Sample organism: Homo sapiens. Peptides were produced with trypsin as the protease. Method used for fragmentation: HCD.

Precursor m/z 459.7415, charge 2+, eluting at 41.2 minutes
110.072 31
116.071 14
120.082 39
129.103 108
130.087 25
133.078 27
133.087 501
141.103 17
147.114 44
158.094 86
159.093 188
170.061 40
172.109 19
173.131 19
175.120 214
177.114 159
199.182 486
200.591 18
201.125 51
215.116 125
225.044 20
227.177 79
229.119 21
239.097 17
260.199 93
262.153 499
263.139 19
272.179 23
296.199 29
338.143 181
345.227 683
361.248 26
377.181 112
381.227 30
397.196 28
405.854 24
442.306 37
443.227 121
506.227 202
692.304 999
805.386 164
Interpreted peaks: 175.120 y1, 262.153 y2, 377.181 y3, 506.227 y4, 692.304 y5, 805.386 y6, 227.177 b2, 158.094 y1-NH3, 338.143 y5-NH3++, 199.182 a2, 159.093 W immonium
Call: LLWQ[+0.9840]DSR
Match confidence: near certain
Competing matches: nothing close
Calculated monoisotopic mass: 917.4607 Da
Matched intensity: 57%
Neutral mass: 917.468 Da
Stretches of unproven order: none